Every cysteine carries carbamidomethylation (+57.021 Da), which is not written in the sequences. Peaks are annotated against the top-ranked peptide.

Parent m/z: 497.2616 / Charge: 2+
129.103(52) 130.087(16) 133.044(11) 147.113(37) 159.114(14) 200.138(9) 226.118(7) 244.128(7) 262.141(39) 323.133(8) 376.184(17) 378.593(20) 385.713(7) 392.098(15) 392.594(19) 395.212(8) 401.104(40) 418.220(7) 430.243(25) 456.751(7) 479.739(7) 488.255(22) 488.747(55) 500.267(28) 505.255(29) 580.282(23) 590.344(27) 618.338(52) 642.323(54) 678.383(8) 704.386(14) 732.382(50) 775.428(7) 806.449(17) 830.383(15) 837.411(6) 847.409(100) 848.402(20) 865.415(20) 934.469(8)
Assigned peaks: {"147.113": "y1", "262.141": "y2", "376.184": "y3", "837.411": "y8", "418.220": "b4", "505.255": "b5", "618.338": "b6", "732.382": "b7", "847.409": "b8", "129.103": "y1-H2O", "130.087": "y1-NH3", "244.128": "y2-H2O", "830.383": "b8-NH3", "590.344": "a6", "704.386": "a7", "488.255": "parent-H2O^2", "488.747": "parent-NH3^2"}
Candidate: RGFGSLNDK 99%
Calculated mass: 992.5039 Da; Precursor error: +4.7 ppm; Bonds covered: 6 of 8; Organism: Mus musculus; Observed mass: 992.509 Da; Order not fixed by the main ion series: G2-G4

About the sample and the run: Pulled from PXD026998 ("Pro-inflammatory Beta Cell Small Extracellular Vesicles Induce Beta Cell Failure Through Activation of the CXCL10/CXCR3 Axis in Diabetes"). The sample comes from Mus musculus. Recorded for this sample: strain: MIN6; material: small extracellular vesicles from beta cells; treatment: pro-inflammatory cytokines. Proteins were cut into peptides with trypsin. Acquisition: HCD on Orbitrap Fusion Lumos.